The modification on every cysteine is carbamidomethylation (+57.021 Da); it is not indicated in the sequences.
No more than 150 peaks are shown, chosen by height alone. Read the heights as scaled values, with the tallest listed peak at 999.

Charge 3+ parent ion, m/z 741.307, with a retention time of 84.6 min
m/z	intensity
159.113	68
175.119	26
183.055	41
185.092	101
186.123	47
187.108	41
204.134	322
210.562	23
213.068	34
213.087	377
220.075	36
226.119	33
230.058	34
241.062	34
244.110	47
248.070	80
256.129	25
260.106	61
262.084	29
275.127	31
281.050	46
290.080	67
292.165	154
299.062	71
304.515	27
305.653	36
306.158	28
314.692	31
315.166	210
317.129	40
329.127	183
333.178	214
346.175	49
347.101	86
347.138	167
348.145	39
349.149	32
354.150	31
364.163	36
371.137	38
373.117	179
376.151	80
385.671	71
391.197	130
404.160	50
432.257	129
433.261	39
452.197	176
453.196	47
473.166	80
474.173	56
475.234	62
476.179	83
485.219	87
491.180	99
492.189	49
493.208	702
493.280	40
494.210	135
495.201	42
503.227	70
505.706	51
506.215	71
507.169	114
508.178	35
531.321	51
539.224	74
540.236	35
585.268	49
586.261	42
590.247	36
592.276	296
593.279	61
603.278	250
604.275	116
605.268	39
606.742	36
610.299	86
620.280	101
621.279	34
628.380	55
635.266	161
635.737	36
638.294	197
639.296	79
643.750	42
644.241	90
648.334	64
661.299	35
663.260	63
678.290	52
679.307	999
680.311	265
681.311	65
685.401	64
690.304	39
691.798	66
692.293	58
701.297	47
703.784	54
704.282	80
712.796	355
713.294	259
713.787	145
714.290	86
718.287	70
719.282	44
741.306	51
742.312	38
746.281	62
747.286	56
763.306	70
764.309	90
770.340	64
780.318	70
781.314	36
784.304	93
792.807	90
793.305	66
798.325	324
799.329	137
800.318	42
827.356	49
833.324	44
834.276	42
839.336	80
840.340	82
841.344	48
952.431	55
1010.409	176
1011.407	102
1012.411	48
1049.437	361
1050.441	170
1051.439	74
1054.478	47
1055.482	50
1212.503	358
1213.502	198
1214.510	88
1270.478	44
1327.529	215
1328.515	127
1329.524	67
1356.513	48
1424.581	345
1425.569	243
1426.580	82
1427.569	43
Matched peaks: 204.134: y2 +GK; 333.178: y3 +E; 493.208: y4 +C; 592.276: y5 +V; 679.307: y6 +S; 839.336: y7 +C; 952.431: y8 +L; 1049.437: y9 +D[-18.0106]; 1212.503: y10 +Y; 1327.529: y11 +D; 1424.581: y12 +P; 712.796: y12^2; 792.807: y13^2 +C; 292.165: b2 +YK; 452.197: b3 +C; 539.224: b4 +S; 638.294: b5 +V; 798.325: b6 +C; 1010.409: b8 +PD; 505.706: b8^2; 1270.478: b10 +YD[-18.0106]; 635.737: b10^2; 186.123: y2-H2O; 187.108: y2-NH3; 315.166: y3-H2O; 476.179: y4-NH3; 661.299: y6-H2O; 703.784: y12-H2O^2; 704.282: y12-NH3^2; 784.304: y13-NH3^2; 620.280: b5-H2O; 780.318: b6-H2O; 763.306: b12-H2O^2; 610.299: a5; 741.306: parent^3; 185.092: internal PD-CO; 213.087: internal PD; 220.075: internal CS-CO; 230.058: internal CS-H2O; 248.070: internal CS; 260.106: internal VC; 262.084: internal CE-CO; 290.080: internal CE; 329.127: internal CSV-H2O; 347.101: internal CEG; 347.138: internal CSV; 371.137: internal D[-18.0106]LC; 373.117: internal CPD; 376.151: internal PDY; 473.166: internal PDYD[-18.0106]; 475.234: internal KCSV; 507.169: internal CSVC; 746.281: internal PDYD[-18.0106]LC; 348.145: internal CSV isotope; 453.196: b3 isotope; 494.210: y4 isotope; 593.279: y5 isotope; 621.279: b5-H2O isotope; 639.296: b5 isotope; 680.311: y6 isotope; 681.311: y6 2nd isotope; 713.294: y12^2 isotope; 747.286: internal PDYD[-18.0106]LC isotope; 781.314: b6-H2O isotope; 793.305: y13^2 isotope; 799.329: b6 isotope; 840.340: y7 isotope; 841.344: y7 2nd isotope; 1011.407: b8 isotope; 1012.411: b8 2nd isotope; 1050.441: y9 isotope; 1051.439: y9 2nd isotope; 1213.502: y10 isotope; 1214.510: y10 2nd isotope
Best match: YKCSVCPDYD[-18.0106]LCSVCEGK
Estimated probability: 90%
Not ruled out: none close
PTMs: dehydration on D10 | Elemental formula: C92H140N24O32S4 | Bond coverage: 15 of 17 | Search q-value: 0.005 | Taxon: Homo sapiens | Observed mass: 2220.899 Da

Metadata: The sample analysed here came from Homo sapiens. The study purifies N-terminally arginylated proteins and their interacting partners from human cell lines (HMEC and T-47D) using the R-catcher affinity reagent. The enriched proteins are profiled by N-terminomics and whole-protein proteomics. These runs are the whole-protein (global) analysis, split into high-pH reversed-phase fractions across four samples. The sample: material: cell line lysate, R-catcher-enriched proteins; treatment: R-catcher pull-down (N-terminal arginylation binder); extract: whole-protein tryptic digest, high-pH RPLC fractionated; fraction: high-pH fraction 09. Proteolysis was carried out with trypsin. Data were collected with HCD fragmentation on Q Exactive.